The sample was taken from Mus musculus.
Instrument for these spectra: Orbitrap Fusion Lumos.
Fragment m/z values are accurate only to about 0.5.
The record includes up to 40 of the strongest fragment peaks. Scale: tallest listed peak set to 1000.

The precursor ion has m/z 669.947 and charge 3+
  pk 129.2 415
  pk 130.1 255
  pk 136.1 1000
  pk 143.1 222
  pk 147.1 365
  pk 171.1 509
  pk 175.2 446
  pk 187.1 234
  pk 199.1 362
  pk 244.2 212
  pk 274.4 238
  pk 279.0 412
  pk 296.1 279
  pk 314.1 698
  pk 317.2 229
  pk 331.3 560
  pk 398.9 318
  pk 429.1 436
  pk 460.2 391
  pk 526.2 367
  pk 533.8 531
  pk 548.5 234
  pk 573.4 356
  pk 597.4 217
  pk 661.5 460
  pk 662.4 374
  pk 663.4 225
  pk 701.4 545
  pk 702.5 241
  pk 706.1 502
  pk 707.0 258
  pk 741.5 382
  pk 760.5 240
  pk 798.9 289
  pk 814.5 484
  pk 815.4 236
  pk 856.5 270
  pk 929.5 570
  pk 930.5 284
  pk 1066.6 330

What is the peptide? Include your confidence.
S(ph)EDDAASGEHDIQIEGVR
Conf.: 0.98

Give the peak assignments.
175.2 y1
274.4 y2
331.3 y3
460.2 y4
573.4 y5
701.4 y6
814.5 y7
929.5 y8
1066.6 y9
533.8 y9^2
706.1 y13^2
741.5 y14^2
798.9 y15^2
856.5 y16^2
199.1 b2-98
279.0 b2-18
314.1 b3-98
429.1 b4-98
702.5 y6 iso1
815.4 y7 iso1
930.5 y8 iso1

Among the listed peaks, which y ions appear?
y1, y2, y3, y4, y5, y6, y7, y8, y9, y13, y14, y15 and y16.

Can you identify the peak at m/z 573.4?
The ion observed at m/z 573.4 is y5. It represents the last 5 residues (IEGVR), charge 1+.

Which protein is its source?
Synaptic vesicle 2-related protein (Svop, Q8BFT9), residues 25 to 42.